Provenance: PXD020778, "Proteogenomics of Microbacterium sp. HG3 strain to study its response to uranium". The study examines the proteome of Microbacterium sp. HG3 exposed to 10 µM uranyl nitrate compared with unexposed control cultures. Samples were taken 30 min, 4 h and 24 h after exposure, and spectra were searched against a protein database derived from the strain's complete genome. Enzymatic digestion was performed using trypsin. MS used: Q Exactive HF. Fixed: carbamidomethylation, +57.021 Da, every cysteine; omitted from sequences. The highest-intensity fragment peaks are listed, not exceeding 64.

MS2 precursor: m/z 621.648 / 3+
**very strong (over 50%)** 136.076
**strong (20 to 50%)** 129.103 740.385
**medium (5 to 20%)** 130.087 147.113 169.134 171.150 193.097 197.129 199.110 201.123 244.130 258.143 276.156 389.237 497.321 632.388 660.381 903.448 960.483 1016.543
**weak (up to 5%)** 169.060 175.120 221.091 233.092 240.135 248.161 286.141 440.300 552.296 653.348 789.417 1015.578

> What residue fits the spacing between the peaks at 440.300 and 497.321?
The match is glycine (G): gap 57.021, residue mass 57.021.

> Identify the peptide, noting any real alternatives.
GRLIGYEGNYSTYLEK
Certainty: 0.99

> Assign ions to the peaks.
136.076 = imm. Y, 129.103 = y1-H2O, 740.385 = y6, 147.113 = y1, 497.321 = b5, 193.097 = GY-CO internal, 660.381 = b6, 632.388 = a6, 960.483 = b9, 130.087 = y1-NH3, 903.448 = y7, 258.143 = y2-H2O, 389.237 = y3, 276.156 = y2, 440.300 = b4, 789.417 = b7, 221.091 = GY internal, 653.348 = y5, 552.296 = y4

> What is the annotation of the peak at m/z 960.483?
m/z 960.483, ion b9, the first 9 residues (GRLIGYEGN), charge 1+.